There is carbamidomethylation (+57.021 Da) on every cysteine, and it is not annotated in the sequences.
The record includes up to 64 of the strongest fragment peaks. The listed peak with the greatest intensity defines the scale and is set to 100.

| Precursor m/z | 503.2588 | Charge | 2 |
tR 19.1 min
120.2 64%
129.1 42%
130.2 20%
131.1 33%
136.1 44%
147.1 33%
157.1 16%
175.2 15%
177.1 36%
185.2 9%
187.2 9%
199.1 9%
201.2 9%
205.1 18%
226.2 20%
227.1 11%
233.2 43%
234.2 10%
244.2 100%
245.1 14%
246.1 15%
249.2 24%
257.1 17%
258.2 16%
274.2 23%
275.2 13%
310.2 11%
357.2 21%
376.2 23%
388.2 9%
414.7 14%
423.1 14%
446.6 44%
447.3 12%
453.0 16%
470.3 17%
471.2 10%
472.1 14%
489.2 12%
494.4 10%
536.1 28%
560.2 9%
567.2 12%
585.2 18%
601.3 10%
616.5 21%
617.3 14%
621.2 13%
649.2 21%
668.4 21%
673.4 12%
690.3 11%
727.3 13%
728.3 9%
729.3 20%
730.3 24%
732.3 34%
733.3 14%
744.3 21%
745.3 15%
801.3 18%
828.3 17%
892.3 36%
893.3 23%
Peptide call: LCM[+15.9949]DLLPK
Probability correct: 99%
PTMs: oxidation on M3
Elemental formula: C43H76N10O13S2
Calculated monoisotopic mass: 1004.5035 Da
Precursor error: -0.4 ppm
Intensity explained: 38%
Bonds covered: 7 of 7
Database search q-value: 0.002
Peak identities: 129.1: y1-18, 147.1: y1, 244.2: y2, 246.1: a2, 274.2: b2, 357.2: y3, 446.6: y7^2, 470.3: y4, 494.4: precursor-18^2, 536.1: b4, 585.2: y5, 649.2: b5, 732.3: y6, 733.3: y6+i, 744.3: b6-18, 892.3: y7, 893.3: y7+i

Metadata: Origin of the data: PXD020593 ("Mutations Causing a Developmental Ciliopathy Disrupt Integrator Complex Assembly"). The study covers Drosophila melanogaster and Homo sapiens. Digestion was done with trypsin. Tandem mass spectra were obtained on Orbitrap Fusion. Expect fragment mass errors of up to 0.5 m/z.